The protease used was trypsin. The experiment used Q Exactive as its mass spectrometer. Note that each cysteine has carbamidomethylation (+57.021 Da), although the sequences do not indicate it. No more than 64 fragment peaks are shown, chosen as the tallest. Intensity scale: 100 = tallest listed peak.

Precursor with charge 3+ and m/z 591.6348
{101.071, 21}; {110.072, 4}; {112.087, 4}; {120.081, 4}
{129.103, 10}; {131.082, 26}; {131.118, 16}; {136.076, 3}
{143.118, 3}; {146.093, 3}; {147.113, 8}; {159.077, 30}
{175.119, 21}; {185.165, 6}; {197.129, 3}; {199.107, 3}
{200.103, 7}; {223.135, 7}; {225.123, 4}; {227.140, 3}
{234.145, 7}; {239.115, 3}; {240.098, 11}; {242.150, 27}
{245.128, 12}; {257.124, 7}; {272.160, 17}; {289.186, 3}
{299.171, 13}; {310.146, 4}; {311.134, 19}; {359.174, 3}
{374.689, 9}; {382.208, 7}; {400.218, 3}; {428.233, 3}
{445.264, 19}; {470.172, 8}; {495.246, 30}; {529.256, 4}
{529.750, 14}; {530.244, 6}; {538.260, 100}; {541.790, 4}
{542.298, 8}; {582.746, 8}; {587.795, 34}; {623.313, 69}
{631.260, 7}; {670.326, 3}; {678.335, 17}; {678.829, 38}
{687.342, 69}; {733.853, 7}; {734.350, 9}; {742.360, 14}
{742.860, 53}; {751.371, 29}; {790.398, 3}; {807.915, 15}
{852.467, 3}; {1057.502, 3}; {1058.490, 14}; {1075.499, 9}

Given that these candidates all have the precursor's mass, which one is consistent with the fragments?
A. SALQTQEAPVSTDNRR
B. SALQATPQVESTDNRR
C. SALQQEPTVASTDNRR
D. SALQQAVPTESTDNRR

D - SALQQAVPTESTDNRR. Compare the matched b and y ions: 10 for A, 10 for B, 11 for C and 13 for D.

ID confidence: secure
Fragment annotation:
538.260 → y9++
623.313 → y11++
687.342 → y12++
742.860 → y13-NH3++
678.829 → y12-NH3++
587.795 → y10++
159.077 → b2
751.371 → y13++
242.150 → internal LQ
131.082 → a2
175.119 → y1
101.071 → Q immonium
445.264 → y3
272.160 → b3
678.335 → y12-H2O++
807.915 → y14++
529.750 → y9-NH3++
742.360 → y13-H2O++
1058.490 → y9-NH3
299.171 → internal QAV
374.689 → y6++
223.135 → y3++
382.208 → b4-H2O
200.103 → internal QA
257.124 → internal QQ
631.260 → internal PTESTD
529.256 → y9-H2O++
112.087 → R-NH3 immonium
428.233 → y3-NH3
1057.502 → y9-H2O
400.218 → b4
197.129 → internal VP
199.107 → internal PT